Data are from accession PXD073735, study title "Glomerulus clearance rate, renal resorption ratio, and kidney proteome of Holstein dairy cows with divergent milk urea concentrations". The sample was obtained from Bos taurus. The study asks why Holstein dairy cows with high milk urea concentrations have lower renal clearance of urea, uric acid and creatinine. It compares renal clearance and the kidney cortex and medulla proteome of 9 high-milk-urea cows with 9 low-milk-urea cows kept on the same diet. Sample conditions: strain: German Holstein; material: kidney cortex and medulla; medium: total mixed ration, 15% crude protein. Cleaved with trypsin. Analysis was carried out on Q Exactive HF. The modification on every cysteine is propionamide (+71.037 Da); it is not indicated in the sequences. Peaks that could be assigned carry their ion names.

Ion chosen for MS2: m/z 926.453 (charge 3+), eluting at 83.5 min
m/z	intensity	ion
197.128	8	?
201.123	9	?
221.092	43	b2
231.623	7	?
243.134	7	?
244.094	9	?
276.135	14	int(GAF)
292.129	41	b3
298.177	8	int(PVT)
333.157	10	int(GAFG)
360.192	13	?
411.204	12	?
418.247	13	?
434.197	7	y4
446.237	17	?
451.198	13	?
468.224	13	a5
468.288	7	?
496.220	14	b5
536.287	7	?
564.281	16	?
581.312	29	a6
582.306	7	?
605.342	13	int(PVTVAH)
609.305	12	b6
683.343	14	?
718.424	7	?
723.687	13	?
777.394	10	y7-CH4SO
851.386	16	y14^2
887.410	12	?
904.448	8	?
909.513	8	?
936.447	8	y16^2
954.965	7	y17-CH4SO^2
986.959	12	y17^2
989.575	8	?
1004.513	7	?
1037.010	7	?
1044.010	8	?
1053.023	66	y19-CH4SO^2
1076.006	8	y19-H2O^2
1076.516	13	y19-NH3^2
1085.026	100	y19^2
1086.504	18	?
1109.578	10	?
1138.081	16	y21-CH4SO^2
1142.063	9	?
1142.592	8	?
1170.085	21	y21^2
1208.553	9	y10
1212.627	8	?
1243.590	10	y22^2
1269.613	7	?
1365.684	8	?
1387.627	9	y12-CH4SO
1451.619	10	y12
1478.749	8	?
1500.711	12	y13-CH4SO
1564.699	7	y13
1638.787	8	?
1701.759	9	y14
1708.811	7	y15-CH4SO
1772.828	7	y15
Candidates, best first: {"YGAFGLPVTVAHLQDETHM(+15.99)LFGSDR": "99%"}
Monoisotopic mass: 2776.3279 Da | Share of listed intensity explained: 64% | Measured neutral mass: 2776.337 Da | Residues the ladder does not order: Y1-G2, P7-V8, Q14-D15, E16-F21, G22-R25